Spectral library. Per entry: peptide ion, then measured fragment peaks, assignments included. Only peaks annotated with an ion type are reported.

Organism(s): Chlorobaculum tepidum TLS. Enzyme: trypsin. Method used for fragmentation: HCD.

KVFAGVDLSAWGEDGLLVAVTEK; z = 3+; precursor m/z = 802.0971
[183.1124 18][int(LS-H2O)] [185.1652 14][int(LV-CO)] [187.0709 18][int(GE)] [201.1230 21][int(LS)] [211.1439 13][b2-NH3] [213.1596 16][int(LV)] [228.1340 14][int(AGV)] [229.1182 16][int(DL)]
[254.1496 13][int(LSA-H2O)] [258.1445 20][y2-H2O] [270.1806 10][int(VAV)] [272.1605 10][int(LSA)] [276.1550 25][y2] [284.0883 10][int(GED-H2O)] [284.1970 26][int(GLL)] [286.1395 17][int(DGL)]
[302.0973 15][int(GED)] [373.1499 13][int(WGE)] [375.2030 13][int(VFAG)] [377.2029 100][y3] [383.2657 13][int(GLLV)] [399.2240 10][int(DGLL)] [476.2713 50][y4] [488.1765 12][int(WGED)]
[547.3088 87][y5] [602.3652 28][b6] [646.3762 72][y6] [717.3916 27][b7] [759.4602 77][y7] [830.4784 21][b8] [872.5441 13][y8] [899.4946 23][b9-H2O]
[917.5079 33][b9] [929.5661 37][y9] [960.5458 10][a10] [970.5345 21][b10-H2O] [988.5452 76][b10] [1044.5897 56][y10] [1156.6185 9][b11-H2O] [1173.6301 25][y11]
[1230.6567 71][y12] [1416.7360 12][y13]
Estimated confidence: very high

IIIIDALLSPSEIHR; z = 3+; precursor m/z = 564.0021
[183.1128 3][int(LS-H2O)] [185.0917 4][int(SP)] [185.1280 5][int(AL)] [187.0712 9][int(DA)] [199.1803 100][a2] [201.1232 8][int(LS)] [227.1752 52][b2] [229.1183 10][int(ID)]
[295.1507 5][y2-NH3] [298.2126 5][int(ALL)] [300.1553 41][int(IDA)] [312.1776 6][y2] [340.2588 11][b3] [342.2022 19][int(IID)] [369.6982 15][y6++] [385.2449 10][int(ALLS)]
[413.2128 7][y7++] [413.2393 48][int(IIDA)] [425.2620 9][y3] [455.2848 3][int(IIID)] [554.3035 6][y4] [619.3264 3][y11++] [624.3093 3][y5-NH3] [639.4059 12][b6]
[641.3356 17][y5] [738.3880 86][y6] [807.4142 3][y7-H2O] [825.4194 86][y7] [920.4872 5][y8-H2O] [938.5031 62][y8] [1051.5846 14][y9] [1122.6198 9][y10]
[1237.6488 19][y11]
Estimated confidence: very high